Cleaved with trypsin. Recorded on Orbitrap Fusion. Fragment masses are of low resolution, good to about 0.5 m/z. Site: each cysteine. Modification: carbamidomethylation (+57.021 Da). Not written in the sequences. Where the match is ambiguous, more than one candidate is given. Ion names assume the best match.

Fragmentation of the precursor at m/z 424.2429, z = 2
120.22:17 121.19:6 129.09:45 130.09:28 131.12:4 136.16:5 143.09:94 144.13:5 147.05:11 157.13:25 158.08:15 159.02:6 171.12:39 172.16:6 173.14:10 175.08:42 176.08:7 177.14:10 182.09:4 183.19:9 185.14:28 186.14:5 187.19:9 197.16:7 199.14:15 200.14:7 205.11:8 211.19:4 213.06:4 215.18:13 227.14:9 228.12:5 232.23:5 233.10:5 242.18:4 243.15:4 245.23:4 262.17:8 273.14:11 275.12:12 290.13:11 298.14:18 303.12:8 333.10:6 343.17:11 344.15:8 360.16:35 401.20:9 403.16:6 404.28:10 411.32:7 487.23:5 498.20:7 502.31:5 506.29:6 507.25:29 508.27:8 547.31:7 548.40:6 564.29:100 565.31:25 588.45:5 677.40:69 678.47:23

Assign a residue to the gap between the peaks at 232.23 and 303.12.
Subtraction gives 70.89, which matches the residue mass of alanine (A) (71.04).

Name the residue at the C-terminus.
That is arginine (R).

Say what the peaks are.
175.08 y1; 232.23 y2; 303.12 y3; 360.16 y4; 507.25 y5; 564.29 y6; 677.40 y7; 171.12 b2; 157.13 y1-H2O; 343.17 y4-NH3; 547.31 y6-NH3; 143.09 a2; 120.22 Imm-F; 508.27 y5 isotope; 565.31 y6 isotope; 678.47 y7 isotope

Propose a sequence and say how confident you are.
{"AVIGFGAGR": "99%"}